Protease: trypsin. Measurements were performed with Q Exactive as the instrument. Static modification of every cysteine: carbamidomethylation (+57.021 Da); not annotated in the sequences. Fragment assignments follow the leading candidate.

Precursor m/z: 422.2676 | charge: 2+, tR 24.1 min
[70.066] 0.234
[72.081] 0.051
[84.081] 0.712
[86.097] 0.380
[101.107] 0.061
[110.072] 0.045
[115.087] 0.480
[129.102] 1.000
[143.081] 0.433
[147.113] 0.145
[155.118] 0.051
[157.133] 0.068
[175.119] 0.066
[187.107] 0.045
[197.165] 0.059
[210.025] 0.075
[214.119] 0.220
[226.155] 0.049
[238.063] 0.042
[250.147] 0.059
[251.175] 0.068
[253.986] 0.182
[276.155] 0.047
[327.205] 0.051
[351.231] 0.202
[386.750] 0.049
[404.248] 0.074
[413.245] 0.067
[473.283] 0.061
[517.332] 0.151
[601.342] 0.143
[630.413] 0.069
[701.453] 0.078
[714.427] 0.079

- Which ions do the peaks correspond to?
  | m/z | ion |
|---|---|
| 147.113 | y1 +K |
| 276.155 | y2 +E |
| 404.248 | y3 +K |
| 517.332 | y4 +I |
| 630.413 | y5 +L |
| 701.453 | y6 +A |
| 351.231 | y6^2+ |
| 386.750 | y7^2+ +A |
| 143.081 | b2 +AA |
| 214.119 | b3 +A |
| 327.205 | b4 +L |
| 129.102 | y1-18 |
| 115.087 | a2 |
| 84.081 | Imm-K-17 |
| 86.097 | Imm-L/I |
| 101.107 | Imm-K |

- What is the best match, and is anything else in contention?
  AAALIKEK (confidence 0.99)

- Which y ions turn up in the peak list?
  y1, y2, y3, y4, y5, y6 and y7.